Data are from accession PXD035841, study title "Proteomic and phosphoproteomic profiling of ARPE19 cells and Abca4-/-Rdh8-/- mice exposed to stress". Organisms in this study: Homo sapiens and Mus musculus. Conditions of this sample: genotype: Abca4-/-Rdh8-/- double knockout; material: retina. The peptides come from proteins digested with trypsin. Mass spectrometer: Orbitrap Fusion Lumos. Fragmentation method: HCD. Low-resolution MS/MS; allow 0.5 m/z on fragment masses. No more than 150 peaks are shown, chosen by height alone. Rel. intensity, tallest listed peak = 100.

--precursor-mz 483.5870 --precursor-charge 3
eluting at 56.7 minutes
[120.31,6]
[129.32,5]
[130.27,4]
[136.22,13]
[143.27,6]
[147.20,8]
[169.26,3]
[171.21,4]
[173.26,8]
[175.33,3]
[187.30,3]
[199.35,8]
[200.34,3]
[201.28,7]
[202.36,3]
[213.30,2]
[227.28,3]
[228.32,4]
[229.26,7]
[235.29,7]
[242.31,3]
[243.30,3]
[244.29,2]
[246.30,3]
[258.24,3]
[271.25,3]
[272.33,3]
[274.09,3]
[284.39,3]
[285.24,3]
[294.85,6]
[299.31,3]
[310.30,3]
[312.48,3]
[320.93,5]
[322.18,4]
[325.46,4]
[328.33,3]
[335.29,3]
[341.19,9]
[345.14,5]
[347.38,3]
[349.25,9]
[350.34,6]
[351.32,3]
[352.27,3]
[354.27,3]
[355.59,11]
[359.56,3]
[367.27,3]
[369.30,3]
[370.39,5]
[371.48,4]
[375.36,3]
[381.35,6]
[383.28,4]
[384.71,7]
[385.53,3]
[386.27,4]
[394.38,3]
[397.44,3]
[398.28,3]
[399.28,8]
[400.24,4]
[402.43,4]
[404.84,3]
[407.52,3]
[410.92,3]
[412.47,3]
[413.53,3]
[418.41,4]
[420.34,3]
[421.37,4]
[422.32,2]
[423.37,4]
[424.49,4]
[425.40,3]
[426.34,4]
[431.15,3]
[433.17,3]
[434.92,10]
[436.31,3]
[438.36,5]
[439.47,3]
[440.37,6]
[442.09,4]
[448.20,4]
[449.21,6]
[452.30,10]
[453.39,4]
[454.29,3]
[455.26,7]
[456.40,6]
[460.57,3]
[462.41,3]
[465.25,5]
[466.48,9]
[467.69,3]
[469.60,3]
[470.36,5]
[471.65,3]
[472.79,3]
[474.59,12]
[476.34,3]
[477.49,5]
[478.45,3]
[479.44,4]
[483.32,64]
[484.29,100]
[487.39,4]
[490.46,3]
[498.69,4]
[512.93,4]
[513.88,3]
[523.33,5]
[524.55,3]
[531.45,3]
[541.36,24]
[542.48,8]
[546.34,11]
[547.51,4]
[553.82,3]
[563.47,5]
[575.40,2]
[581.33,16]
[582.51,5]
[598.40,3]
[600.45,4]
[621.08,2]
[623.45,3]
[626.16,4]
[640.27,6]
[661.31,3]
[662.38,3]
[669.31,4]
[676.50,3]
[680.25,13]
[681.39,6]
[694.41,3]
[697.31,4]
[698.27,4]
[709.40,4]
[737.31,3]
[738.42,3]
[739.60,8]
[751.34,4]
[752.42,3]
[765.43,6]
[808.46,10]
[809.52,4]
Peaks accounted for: y1 +K 147.20; y4 +SAF 452.30; y5 +A 523.33; b4 341.19; b5 +E 470.36; b6 +A 541.36; b8^2 +VG 349.25; b6 iso1 542.48
Match: AGVIEAVGDNASAFK (prob. 0.98)
PTMs: none; Precursor error: +5.8 ppm; Matched intensity: 9%; Organism: Homo sapiens